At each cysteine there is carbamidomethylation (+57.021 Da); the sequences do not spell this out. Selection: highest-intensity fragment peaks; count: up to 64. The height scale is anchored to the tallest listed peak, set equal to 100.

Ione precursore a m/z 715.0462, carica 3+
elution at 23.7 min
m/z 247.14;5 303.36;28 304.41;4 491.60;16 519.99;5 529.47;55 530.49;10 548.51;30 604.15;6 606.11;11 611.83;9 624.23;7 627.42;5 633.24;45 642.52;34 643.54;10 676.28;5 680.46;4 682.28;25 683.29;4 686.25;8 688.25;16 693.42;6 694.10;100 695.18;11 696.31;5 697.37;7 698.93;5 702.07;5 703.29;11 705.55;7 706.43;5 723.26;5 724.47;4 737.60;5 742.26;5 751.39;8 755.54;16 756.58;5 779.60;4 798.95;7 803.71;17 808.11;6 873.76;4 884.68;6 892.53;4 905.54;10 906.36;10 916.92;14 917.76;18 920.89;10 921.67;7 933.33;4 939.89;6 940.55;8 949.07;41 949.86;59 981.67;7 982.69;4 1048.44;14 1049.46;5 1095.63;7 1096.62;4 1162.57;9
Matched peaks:
303.36,y2 +KR
529.47,y4 +PE
642.52,y5 +I
755.54,y6 +I
884.68,y7 +E
981.67,y8 +P
491.60,y8++
519.99,y9++ +G
1095.63,y10 +G
548.51,y10++
606.11,y11++ +D
803.71,y15++
949.07,y18++ +SGM(+15.99)
633.24,y18+++
682.28,y19+++ +F
247.14,b2 +VF
1048.44,b10
1162.57,b12 +GG
751.39,b15++ +PEI
808.11,b16++ +I
920.89,b18++ +PE
737.60,y6-H2O
905.54,y17++ or a9
530.49,y4 iso1
643.54,y5 iso1
756.58,y6 iso1
982.69,y8 iso1
1049.46,b10 iso1
1096.62,y10 iso1
Peptide: VFSGM(+15.99)GKPIDGGPEIIPEKR
How sure: near certain
Could also be: none close
Modified residues: oxidation on M5; Elemental formula: C95H155N25O29S; Calculated mass: 2142.1143 Da; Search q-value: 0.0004; Source protein: V-type ATP synthase beta chain (ntpB, A0A136WD19); Species: Anaerotignum neopropionicum; Precursor neutral mass: 2142.117 Da; Order taken from the database: S3-M5, G6-I9, P17-E18, K19-R20

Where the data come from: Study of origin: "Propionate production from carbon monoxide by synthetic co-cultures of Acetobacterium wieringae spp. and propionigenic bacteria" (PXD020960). Organisms in this study: Acetobacterium wieringae and Anaerotignum neopropionicum DSM 3847. The sample: strain: Acetobacterium wieringae strain JM + Anaerotignum neopropionicum DSM 3847; material: cell pellet; treatment: carbon monoxide with 20 mM acetate; medium: basal medium with 1 mM formate, 0.1 g/L yeast extract, 20 mM acetate, CO/N2/CO2 (50:30:20) headspace; time: day 15; extract: SDS lysate, in-gel trypsin digest; fraction: gel slice 1. enzyme=trypsin. Mass spectrometer: LTQ Orbitrap. Fragmentation method: CID. Fragment masses are of low resolution, good to about 0.5 m/z.